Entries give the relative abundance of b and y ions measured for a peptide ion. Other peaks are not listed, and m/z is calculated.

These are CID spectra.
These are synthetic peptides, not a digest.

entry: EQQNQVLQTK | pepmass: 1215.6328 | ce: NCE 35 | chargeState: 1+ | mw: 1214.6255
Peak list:
376.219/53 y3, 386.167/33 b3, 489.303/999 y4, 500.210/13 b4,
588.372/597 y5, 628.269/155 b5, 716.430/275 y6, 727.337/477 b6,
830.473/587 y7, 840.421/598 b7, 958.532/434 y8, 968.480/401 b8,
1069.527/646 b9, 1086.590/332 y9

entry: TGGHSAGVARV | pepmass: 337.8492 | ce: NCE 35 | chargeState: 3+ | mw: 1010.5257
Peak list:
118.086/15 y1, 159.076/66 b2, 173.116/10 y3++, 177.082/1 b4++,
216.098/7 b3, 220.598/17 b5++, 222.650/50 y4++, 251.161/22 y5++,
256.117/44 b6++, 274.187/29 y2, 284.627/23 b7++, 286.679/26 y6++,
345.224/304 y3, 353.157/24 b4, 398.725/143 y8++, 427.236/396 y9++,
444.293/55 y4, 447.731/104 b10++, 455.746/999 y10++, 501.314/240 y5,
511.226/25 b6, 568.247/29 b7, 572.352/22 y6, 659.383/11 y7,
667.316/6 b8

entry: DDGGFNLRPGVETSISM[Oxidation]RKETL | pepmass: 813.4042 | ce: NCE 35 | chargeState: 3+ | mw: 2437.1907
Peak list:
231.061/21 b2, 233.150/20 y2, 288.083/60 b3, 323.698/37 y5++,
345.104/137 b4, 362.192/32 y3, 397.215/39 y6++, 438.204/90 b8++,
490.287/161 y4, 492.173/139 b5, 497.273/175 y8++, 515.241/84 b10++,
564.775/142 b11++, 591.313/514 y10++, 606.215/176 b6, 629.297/247 b12++,
646.388/383 y5, 679.820/307 b13++, 705.369/398 y12++, 719.299/641 b7,
723.336/398 b14++, 733.880/553 y13++, 782.406/957 y14++, 793.424/513 y6,
823.394/150 b16++, 860.457/431 y15++, 875.401/999 b8, 880.456/730 y7,
896.912/89 b17++, 916.999/602 y16++, 972.453/101 b9, 974.020/819 y17++,
974.963/468 b18++, 993.540/378 y8, 1029.475/229 b10, 1039.010/809 b19++,
1047.554/336 y18++, 1076.065/294 y19++, 1080.572/266 y9, 1103.531/448 b20++,
1104.576/632 y20++, 1128.543/176 b11, 1154.055/68 b21++, 1181.620/143 y10,
1257.586/289 b12, 1310.662/47 y11, 1358.634/143 b13, 1409.730/41 y12,
1445.666/87 b14, 1558.750/20 b15, 1719.906/5 y15

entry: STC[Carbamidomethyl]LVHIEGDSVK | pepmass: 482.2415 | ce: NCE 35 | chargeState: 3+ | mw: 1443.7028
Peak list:
147.113/3 y1, 167.110/1 y3++, 189.087/60 b2, 224.624/1 y4++,
246.181/3 y2, 253.134/1 y5++, 317.656/1 y6++, 333.213/17 y3,
349.118/14 b3, 374.198/18 y7++, 406.210/2 b7++, 442.727/66 y8++,
448.240/3 y4, 462.202/18 b4, 470.731/39 b8++, 492.261/36 y9++,
499.242/1 b9++, 505.262/13 y5, 548.803/117 y10++, 556.756/10 b10++,
561.270/8 b5, 600.272/10 b11++, 628.819/999 y11++, 634.304/19 y6,
679.343/27 y12++, 698.329/4 b6, 747.388/17 y7, 811.413/1 b7,
884.447/4 y8, 983.516/2 y9, 1112.504/1 b10, 1199.536/1 b11

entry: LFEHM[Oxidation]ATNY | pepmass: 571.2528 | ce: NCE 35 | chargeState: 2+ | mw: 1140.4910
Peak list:
182.081/121 y1, 261.160/120 b2, 296.124/278 y2, 373.171/10 b6++,
390.202/25 b3, 397.172/141 y3, 423.694/41 b7++, 441.177/23 y7++,
468.209/41 y4, 480.716/999 b8++, 514.711/52 y8++, 527.261/73 b4,
615.244/45 y5, 674.297/75 b5, 745.334/330 b6, 752.303/65 y6,
846.381/676 b7, 881.346/217 y7, 960.424/397 b8, 1028.414/25 y8

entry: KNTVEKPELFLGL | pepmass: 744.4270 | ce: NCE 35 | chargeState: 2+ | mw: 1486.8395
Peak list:
243.145/63 b2, 302.207/57 y3, 344.193/34 b3, 399.229/9 b7++,
443.261/84 b4, 449.276/60 y4, 520.293/76 b9++, 523.300/10 y9++,
562.360/56 y5, 572.304/382 b5, 593.827/204 b10++, 623.358/17 y11++,
650.369/999 b11++, 678.880/359 b12++, 680.380/28 y12++, 691.403/18 y6,
700.399/511 b6, 788.455/368 y7, 797.452/27 b7, 916.550/218 y8,
926.494/125 b8, 1039.578/288 b9, 1045.593/209 y9, 1144.661/103 y10,
1186.647/202 b10, 1245.709/165 y11, 1299.731/19 b11, 1356.752/5 b12,
1359.752/296 y12

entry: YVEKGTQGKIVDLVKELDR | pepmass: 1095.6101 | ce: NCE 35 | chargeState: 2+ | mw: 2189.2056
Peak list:
392.182/26 b3, 403.230/56 y3, 496.264/4 b9++, 520.277/20 b4,
532.273/78 y4, 577.298/33 b5, 600.353/33 y10++, 602.340/6 b11++,
660.367/214 y5, 664.401/7 y11++, 678.346/45 b6, 692.912/11 y12++,
716.396/4 b13++, 756.941/6 y13++, 759.436/129 y6, 806.404/97 b7,
807.465/39 y14++, 829.977/4 b15++, 835.975/212 y15++, 863.426/43 b8,
872.520/999 y7, 894.499/13 b16++, 900.023/750 y16++, 951.041/19 b17++,
964.544/356 y17++, 987.547/297 y8, 991.521/175 b9, 1008.554/78 b18++,
1014.078/42 y18++, 1086.615/377 y9, 1104.605/40 b10, 1199.699/494 y10,
1203.673/165 b11, 1318.700/598 b12, 1327.794/148 y11, 1384.816/483 y12,
1431.784/70 b13, 1512.874/168 y13, 1530.853/158 b14, 1613.922/130 y14,
1658.948/53 b15, 1670.944/361 y15, 1787.990/44 b16, 1799.039/15 y16,
1901.074/21 b17, 1928.081/4 y17

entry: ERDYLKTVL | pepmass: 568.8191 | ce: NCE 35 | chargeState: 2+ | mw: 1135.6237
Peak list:
231.170/101 y2, 286.151/88 b2, 287.202/13 y5++, 332.218/51 y3,
339.166/18 b5++, 368.734/6 y6++, 401.178/177 b3, 403.214/101 b6++,
426.247/24 y7++, 453.738/358 b7++, 460.313/133 y4, 503.272/919 b8++,
504.298/606 y8++, 564.241/5 b4, 573.397/6 y5, 677.325/514 b5,
736.460/64 y6, 805.420/999 b6, 851.487/19 y7, 906.468/81 b7,
1005.536/14 b8, 1007.588/5 y8

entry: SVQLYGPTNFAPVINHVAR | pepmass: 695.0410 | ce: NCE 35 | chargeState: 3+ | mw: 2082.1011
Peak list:
246.156/1 y2, 315.166/84 b3, 345.224/1 y3, 355.209/1 y6++,
428.250/108 b4, 453.269/21 y8++, 482.283/3 y4, 488.788/8 y9++,
562.322/10 y10++, 591.314/169 b5, 596.326/5 y5, 619.344/13 y11++,
648.335/81 b6, 669.867/9 y12++, 709.410/15 y6, 718.394/290 y13++,
745.388/1 b7, 746.905/999 y14++, 808.479/2 y7, 828.436/623 y15++,
846.436/5 b8, 884.978/261 y16++, 905.532/36 y8, 919.483/3 b17++,
949.008/87 y17++, 955.002/5 b18++, 960.479/4 b9, 976.569/7 y9,
998.542/1 y18++, 1107.547/4 b10, 1123.637/2 y10, 1178.584/4 b11,
1237.680/1 y11, 1492.802/1 y14, 1601.832/1 b15, 1655.865/1 y15